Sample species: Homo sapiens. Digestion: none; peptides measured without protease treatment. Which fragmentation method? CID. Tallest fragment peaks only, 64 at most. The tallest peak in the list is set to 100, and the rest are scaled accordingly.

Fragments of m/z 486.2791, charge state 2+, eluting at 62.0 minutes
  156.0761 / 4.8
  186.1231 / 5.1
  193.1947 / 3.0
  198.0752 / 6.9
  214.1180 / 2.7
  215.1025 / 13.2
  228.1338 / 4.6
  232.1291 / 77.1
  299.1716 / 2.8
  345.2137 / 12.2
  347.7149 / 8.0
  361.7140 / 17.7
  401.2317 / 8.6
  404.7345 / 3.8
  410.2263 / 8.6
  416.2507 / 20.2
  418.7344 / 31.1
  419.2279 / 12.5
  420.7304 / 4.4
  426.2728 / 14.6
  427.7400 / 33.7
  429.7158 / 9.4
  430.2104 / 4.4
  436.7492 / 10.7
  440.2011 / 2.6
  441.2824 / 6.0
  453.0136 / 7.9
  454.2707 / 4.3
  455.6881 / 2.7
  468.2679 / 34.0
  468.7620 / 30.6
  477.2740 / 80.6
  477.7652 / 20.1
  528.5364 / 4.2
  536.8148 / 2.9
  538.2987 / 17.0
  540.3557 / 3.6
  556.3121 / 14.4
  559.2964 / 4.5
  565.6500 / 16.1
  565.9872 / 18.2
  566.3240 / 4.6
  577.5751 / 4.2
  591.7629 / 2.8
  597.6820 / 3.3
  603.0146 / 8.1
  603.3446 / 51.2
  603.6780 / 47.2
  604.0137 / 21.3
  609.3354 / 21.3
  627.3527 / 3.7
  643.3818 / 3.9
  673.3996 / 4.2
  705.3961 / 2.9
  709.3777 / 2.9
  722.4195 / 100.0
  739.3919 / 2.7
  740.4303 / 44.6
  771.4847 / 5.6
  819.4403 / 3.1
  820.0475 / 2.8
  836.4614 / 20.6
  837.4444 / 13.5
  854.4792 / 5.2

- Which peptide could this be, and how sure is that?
  * EAKVQAINV, 0.99

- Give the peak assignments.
  214.1180 (y2-H2O), 215.1025 (y2-NH3), 228.1338 (int VQ), 232.1291 (y2), 299.1716 (int VQA), 345.2137 (y3), 361.7140 (b7-H2O²⁺), 416.2507 (y4), 418.7344 (b8-H2O²⁺), 419.2279 (b8-NH3²⁺), 427.7400 (b8²⁺), 477.2740 (p-H2O²⁺), 477.7652 (p-NH3²⁺), 538.2987 (b5-H2O), 556.3121 (b5), 609.3354 (b6-H2O), 627.3527 (b6), 643.3818 (y6), 722.4195 (b7-H2O), 740.4303 (b7), 771.4847 (y7), 836.4614 (b8-H2O), 837.4444 (b8-NH3), 854.4792 (b8)

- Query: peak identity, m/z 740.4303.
  That peak, m/z 740.4303, is b7: the first 7 residues (EAKVQAI), charge 1+.